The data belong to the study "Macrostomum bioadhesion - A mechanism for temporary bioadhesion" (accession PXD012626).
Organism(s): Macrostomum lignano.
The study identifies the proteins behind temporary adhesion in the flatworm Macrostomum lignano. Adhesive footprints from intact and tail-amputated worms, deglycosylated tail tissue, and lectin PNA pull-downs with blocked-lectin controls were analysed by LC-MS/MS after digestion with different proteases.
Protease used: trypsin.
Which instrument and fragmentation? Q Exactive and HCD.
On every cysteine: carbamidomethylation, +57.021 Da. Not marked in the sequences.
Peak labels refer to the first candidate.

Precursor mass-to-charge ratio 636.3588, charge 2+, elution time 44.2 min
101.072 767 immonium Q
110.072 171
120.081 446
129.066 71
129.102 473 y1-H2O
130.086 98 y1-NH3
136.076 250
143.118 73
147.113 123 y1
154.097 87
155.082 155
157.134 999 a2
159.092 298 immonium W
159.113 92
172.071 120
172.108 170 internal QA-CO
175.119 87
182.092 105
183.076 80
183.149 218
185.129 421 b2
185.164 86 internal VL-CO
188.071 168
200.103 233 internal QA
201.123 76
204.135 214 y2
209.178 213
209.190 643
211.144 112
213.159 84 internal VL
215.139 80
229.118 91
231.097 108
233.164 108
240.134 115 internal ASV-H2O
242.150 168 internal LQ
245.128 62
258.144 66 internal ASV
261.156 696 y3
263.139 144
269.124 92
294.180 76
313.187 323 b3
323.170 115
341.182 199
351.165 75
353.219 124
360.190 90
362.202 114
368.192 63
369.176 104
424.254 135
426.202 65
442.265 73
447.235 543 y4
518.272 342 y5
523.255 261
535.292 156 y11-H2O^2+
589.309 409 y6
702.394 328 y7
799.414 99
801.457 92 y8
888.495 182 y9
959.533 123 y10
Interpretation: ALQASVLAAWGGK
P(correct): 99%
Mods: none
Formula: C58H94N16O16
Monoisotopic mass: 1270.7034 Da
Mass error: -0.3 ppm
Matched intensity: 58%
Cleavages seen: 11 of 12
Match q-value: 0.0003
Taxon: Macrostomum lignano
Observed mass: 1270.703 Da
Order not fixed by the main ion series: A1-L2